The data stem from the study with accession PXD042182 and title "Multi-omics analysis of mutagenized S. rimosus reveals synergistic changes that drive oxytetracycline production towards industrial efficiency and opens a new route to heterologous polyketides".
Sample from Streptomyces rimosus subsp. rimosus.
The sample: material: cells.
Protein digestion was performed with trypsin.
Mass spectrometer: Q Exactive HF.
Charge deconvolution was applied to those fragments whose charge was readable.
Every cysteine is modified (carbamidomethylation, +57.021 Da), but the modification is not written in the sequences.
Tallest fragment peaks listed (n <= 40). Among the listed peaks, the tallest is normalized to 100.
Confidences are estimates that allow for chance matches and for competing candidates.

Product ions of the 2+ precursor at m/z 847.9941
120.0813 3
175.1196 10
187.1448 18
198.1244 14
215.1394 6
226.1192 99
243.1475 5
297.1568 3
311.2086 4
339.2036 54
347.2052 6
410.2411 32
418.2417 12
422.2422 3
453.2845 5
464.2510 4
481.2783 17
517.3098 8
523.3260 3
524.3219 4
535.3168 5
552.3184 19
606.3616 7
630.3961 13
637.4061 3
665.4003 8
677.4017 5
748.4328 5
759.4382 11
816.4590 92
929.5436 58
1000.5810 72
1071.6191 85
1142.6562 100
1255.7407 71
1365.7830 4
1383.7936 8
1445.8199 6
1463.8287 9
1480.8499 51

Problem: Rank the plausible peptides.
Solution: TLPQLAAALGELVATAR
Probability: 99%

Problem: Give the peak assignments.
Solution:
- y1, 175.12
- a2, 187.14
- int. PQ-CO, 198.12
- b2, 215.14
- int. PQ, 226.12
- int. LPQ, 339.20
- y3, 347.21
- int. PQLA, 410.24
- y4, 418.24
- b4-H2O, 422.24
- int. PQLAA, 481.28
- y5, 517.31
- int. PQLAAA, 552.32
- b6-H2O, 606.36
- y6, 630.40
- b7-H2O, 677.40
- b8-H2O, 748.43
- y7, 759.44
- y8, 816.46
- y9, 929.54
- y10, 1000.58
- y11, 1071.62
- y12, 1142.66
- y13, 1255.74
- y14-H2O, 1365.78
- y14, 1383.79
- y15-NH3, 1463.83
- y15, 1480.85

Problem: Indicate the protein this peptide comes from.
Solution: Dihydrolipoamide acetyltransferase component of pyruvate dehydrogenase complex (pdhC, A0ABY3Z3B4), residues 363 to 379.

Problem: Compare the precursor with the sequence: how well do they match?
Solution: Since the calculated m/z is 847.9936, the error works out to +0.6 ppm.